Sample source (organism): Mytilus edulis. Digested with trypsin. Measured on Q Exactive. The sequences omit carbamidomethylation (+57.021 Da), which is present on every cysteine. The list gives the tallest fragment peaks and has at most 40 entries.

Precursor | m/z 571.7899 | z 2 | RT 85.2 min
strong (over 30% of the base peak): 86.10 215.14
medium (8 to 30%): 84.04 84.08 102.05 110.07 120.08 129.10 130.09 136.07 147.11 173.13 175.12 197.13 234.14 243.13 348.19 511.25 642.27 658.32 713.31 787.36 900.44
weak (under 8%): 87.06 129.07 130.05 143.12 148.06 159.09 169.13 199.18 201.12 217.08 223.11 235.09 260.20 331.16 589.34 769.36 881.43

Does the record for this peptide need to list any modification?
No.

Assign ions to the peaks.
84.04 (imm. E-H2O) | 84.08 (imm. K-NH3) | 86.10 (imm. L/I) | 87.06 (imm. N) | 102.05 (a1) | 120.08 (imm. F) | 129.10 (y1-H2O) | 130.09 (y1-NH3) | 136.07 (imm. Y) | 147.11 (y1) | 215.14 (a2) | 234.14 (y2) | 243.13 (b2) | 331.16 (y3-NH3) | 348.19 (y3) | 511.25 (y4) | 658.32 (y5) | 787.36 (y6) | 900.44 (y7)

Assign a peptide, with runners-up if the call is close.
EILEFYNSK, near certain